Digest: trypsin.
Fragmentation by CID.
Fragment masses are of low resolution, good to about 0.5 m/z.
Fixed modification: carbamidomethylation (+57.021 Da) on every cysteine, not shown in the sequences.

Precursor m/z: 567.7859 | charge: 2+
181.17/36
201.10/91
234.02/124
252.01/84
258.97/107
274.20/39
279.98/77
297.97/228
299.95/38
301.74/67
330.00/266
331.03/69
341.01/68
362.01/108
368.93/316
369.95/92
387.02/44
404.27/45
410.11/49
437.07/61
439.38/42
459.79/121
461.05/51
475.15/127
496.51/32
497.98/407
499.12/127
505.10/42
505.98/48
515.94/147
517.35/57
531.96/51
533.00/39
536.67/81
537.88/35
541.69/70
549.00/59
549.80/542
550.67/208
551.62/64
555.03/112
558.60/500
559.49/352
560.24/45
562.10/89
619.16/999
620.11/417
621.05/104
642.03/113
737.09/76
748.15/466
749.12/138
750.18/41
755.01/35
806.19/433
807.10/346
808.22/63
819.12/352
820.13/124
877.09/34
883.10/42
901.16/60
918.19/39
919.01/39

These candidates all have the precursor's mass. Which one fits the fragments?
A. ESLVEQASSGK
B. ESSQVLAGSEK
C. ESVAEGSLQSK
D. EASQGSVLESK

ESVAEGSLQSK (C).

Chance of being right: 0.99
Peak annotations: 234.02 is y2, 297.97 is b3-H2O, 362.01 is y3, 368.93 is b4-H2O, 369.95 is b4-H2O 13C, 387.02 is b4, 410.11 is y8²⁺, 459.79 is y9²⁺, 475.15 is y4, 497.98 is b5-H2O, 499.12 is b5-H2O 13C, 515.94 is b5, 555.03 is b6-H2O, 558.60 is precursor-H2O²⁺, 562.10 is y5, 619.16 is y6, 620.11 is y6 13C, 642.03 is b7-H2O, 748.15 is y7, 749.12 is y7 13C, 819.12 is y8, 820.13 is y8 13C, 901.16 is b9